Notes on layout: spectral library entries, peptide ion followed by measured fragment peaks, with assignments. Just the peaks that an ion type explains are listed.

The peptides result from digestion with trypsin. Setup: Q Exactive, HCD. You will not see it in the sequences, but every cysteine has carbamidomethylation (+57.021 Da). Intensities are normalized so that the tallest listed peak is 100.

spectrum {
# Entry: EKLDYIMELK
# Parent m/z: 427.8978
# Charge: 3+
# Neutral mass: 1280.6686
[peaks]
104.053: 28 M immonium
129.102: 67 y1-H2O+
130.086: 24 y1-NH3+
136.076: 100 Y immonium
147.113: 56 y1+
233.095: 23 ME-CO internal
240.134: 19 b2-H2O+
242.186: 10 y2-H2O+
258.145: 11 b2+
260.197: 66 y2+
261.090: 48 ME internal
353.218: 11 b3-H2O+
371.228: 25 b3+
374.173: 10 IME internal
389.239: 12 y3+
468.245: 18 b4-H2O+
520.280: 67 y4+
631.308: 20 b5-H2O+
633.362: 7 y5+
649.318: 9 b5+
}
Confidence: 99%

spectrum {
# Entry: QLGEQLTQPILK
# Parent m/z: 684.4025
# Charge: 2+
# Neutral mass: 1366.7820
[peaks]
101.071: 59 a1+
102.055: 45 E immonium
129.102: 95 y1-H2O+
130.086: 51 y1-NH3+
147.113: 73 y1+
159.076: 20 GE-CO internal
183.149: 27 PI-CO internal
187.071: 76 GE internal
197.128: 75 LT-H2O internal
211.144: 22 PI internal
214.155: 87 a2+
215.139: 20 LT internal
224.139: 19 b2-H2O+
225.123: 23 b2-NH3+
242.150: 29 b2+
260.197: 60 y2+
297.119: 19 GEQ-H2O internal
315.130: 23 GEQ internal
411.186: 16 b4-NH3+
428.215: 17 b4+
470.333: 100 y4+
675.393: 33 parent-H2O++
675.893: 34 parent-H2O++ M+1
699.440: 30 y6+
812.523: 22 y7+
880.448: 20 b8-H2O+
1126.645: 22 y10+
}
Confidence: 99%

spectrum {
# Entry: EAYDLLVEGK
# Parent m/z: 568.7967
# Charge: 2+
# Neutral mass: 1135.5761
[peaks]
84.045: 9 E-H2O immonium
84.081: 17 K-NH3 immonium
86.097: 79 L/I immonium
102.055: 10 a1+
129.102: 22 y1-H2O+
130.086: 9 y1-NH3+
136.076: 100 Y immonium
147.113: 16 y1+
173.092: 20 a2+
183.076: 10 b2-H2O+
186.124: 14 y2-H2O+
201.087: 7 b2+
201.123: 13 DL-CO internal
204.134: 31 y2+
229.118: 9 DL internal
251.102: 6 YD-CO internal
279.097: 18 YD internal
315.166: 20 y3-H2O+
333.177: 17 y3+
342.202: 9 DLL internal
346.139: 7 b3-H2O+
432.245: 20 y4+
461.167: 17 b4-H2O+
545.329: 17 y5+
658.413: 7 y6+
773.440: 9 y7+
}
Confidence: 99%

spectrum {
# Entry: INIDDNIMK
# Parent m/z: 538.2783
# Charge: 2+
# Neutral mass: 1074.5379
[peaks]
84.081: 14 K-NH3 immonium
86.097: 100 L/I immonium
87.056: 3 N immonium
88.040: 3 D immonium
104.053: 2 M immonium
129.102: 18 y1-H2O+
130.086: 7 y1-NH3+
147.113: 9 y1+
200.139: 5 a2+
201.123: 5 ID-CO internal
211.107: 4 b2-NH3+
228.134: 13 b2+
229.118: 3 ID internal
278.153: 3 y2+
345.104: 3 DDN internal
458.188: 3 NIDD internal
735.332: 3 y6+
848.418: 3 y7+
}
Confidence: 98%

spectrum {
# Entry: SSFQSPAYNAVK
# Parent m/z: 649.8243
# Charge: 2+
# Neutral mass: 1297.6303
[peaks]
101.071: 11 Q immonium
120.081: 100 F immonium
129.102: 17 y1-H2O+
130.086: 7 y1-NH3+
136.076: 6 Y immonium
147.076: 7 a2+
147.113: 10 y1+
169.097: 5 PA internal
175.071: 6 b2+
198.087: 4 QS-H2O internal
207.113: 6 SF-CO internal
216.098: 8 QS internal
235.108: 3 SF internal
276.134: 20 FQ internal
304.129: 15 b3-H2O+
317.218: 4 y3+
332.159: 3 PAY internal
349.150: 3 AYN internal
363.166: 4 SFQ internal
381.711: 4 y7++
431.261: 6 y4+
446.203: 3 PAYN internal
480.251: 4 y9-H2O++
517.241: 6 PAYNA internal
594.324: 5 y5+
616.307: 3 PAYNAV internal
762.414: 26 y7+
849.446: 22 y8+
960.479: 7 y9-NH3+
}
Confidence: 99%

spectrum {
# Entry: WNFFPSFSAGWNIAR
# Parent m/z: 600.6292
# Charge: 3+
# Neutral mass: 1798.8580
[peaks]
158.092: 8 y1-NH3+
159.091: 100 W immonium
167.081: 17 PS-H2O internal
175.119: 55 y1+
185.092: 17 PS internal
200.139: 8 NI-CO internal
216.113: 8 GW-CO internal
217.097: 16 SF-H2O internal
228.134: 14 NI internal
235.108: 15 SF internal
244.108: 8 GW internal
246.156: 29 y2+
284.102: 38 b2-NH3+
301.130: 53 b2+
358.151: 17 GWN internal
359.241: 18 y3+
448.197: 32 b3+
473.283: 54 y4+
578.238: 8 b4-NH3+
595.264: 15 b4+
659.361: 43 y5+
716.384: 78 y6+
787.419: 28 y7+
874.451: 34 y8+
}
Confidence: 99%